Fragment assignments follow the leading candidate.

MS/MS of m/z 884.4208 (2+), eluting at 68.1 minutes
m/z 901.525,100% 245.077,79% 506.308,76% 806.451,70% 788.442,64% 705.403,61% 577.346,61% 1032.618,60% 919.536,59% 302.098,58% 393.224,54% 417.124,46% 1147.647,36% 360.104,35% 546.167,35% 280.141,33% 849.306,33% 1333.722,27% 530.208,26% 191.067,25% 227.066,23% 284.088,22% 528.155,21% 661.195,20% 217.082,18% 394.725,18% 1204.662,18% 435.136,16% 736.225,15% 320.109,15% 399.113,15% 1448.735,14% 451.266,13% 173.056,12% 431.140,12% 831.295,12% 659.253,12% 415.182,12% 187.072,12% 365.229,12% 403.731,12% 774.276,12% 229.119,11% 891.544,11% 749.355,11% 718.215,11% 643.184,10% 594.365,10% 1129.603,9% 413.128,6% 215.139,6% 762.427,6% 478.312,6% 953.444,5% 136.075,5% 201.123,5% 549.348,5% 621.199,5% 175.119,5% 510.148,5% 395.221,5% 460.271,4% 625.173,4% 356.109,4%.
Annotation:
y2+ +DG 191.07
y3+ +E 320.11
y4+ +D 435.14
y6+ +GE 621.20
y7+ +D 736.23
y8+ +L 849.31
b3+ +AAH 280.14
b4+ +L 393.22
b5+ +L 506.31
b6+ +A 577.35
b7+ +Q 705.40
b8+ +T 806.45
b8++ 403.73
b9+ +I 919.54
b9++ 460.27
b10+ +L 1032.62
b11+ +D 1147.65
b12+ +G 1204.66
b13+ +E 1333.72
b14+ +D 1448.74
y2-H2O+ 173.06
y3-H2O+ 302.10
y4-H2O+ 417.12
y5-H2O+ 546.17
y7-H2O+ 718.22
y8-H2O+ 831.30
b8-H2O+ 788.44
b8-H2O++ 394.73
b8-NH3++ 395.22
b9-H2O+ 901.53
b9-H2O++ 451.27
a4+ 365.23
a5+ 478.31
a6+ 549.35
a9+ 891.54
int(GE) 187.07
int(LD-CO) 201.12
int(TI) 215.14
int(ED-CO) 217.08
int(ED-H2O) 227.07
int(LD) 229.12
int(ED) 245.08
int(DED) 360.10
int(LDGE) 415.18
int(GEDE) 431.14
Interpretation: AAHLLAQTILDGEDEDG, almost certain
Elemental formula: C74H118N20O30; Precursor error: -3.0 ppm; Share of listed intensity explained: 86%; Backbone bonds with an ion: 13 of 16; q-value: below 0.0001; Source protein: Regulatory protein, IclR (Pden_1070, A1B0Y5); Position in protein: 189-205; Observed mass: 1766.827 Da; Order taken from the database: A1-H3, D16-G17

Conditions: Biological source: Paracoccus denitrificans SD1. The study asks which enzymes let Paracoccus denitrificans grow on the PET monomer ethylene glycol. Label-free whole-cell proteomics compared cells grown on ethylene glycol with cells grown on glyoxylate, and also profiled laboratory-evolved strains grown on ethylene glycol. Conditions of this sample: material: cells. Proteins were proteolysed with trypsin. For these measurements the instrument was Orbitrap Exploris 480 and fragmentation was done by HCD.